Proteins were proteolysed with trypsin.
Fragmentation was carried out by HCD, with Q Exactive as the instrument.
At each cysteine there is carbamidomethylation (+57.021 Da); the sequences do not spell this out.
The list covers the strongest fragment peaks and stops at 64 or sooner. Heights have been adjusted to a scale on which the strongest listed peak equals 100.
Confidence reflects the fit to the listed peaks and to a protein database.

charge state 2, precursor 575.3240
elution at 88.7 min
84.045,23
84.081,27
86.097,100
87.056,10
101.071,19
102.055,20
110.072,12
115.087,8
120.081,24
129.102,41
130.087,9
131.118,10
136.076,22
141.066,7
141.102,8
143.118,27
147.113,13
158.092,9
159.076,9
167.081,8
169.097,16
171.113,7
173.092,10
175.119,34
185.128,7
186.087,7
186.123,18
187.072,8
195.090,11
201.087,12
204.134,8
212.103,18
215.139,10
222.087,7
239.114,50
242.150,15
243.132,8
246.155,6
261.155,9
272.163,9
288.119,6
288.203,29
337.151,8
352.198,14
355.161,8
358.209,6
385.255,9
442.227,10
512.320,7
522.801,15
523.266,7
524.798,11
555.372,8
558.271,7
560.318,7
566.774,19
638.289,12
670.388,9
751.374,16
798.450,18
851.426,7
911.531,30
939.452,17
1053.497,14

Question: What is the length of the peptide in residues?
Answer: 10 residues long.

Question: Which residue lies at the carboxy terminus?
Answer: R = arginine.

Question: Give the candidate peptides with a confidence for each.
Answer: THLQDAVPLR
Posterior probability: 99%
Could also be: none

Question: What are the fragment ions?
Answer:
- 84.045: imm. Q-NH3
- 86.097: imm. L/I
- 101.071: imm. Q
- 110.072: imm. H
- 158.092: y1-NH3
- 175.119: y1
- 239.114: b2
- 288.203: y2
- 352.198: b3
- 385.255: y3
- 524.798: y9++
- 670.388: y6
- 798.450: y7
- 911.531: y8

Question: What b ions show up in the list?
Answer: b2 and b3.

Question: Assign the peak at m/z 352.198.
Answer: It is b3 at m/z 352.198: the first 3 residues (THL), charge 1+.

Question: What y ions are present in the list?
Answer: y1, y2, y3, y6, y7, y8 and y9.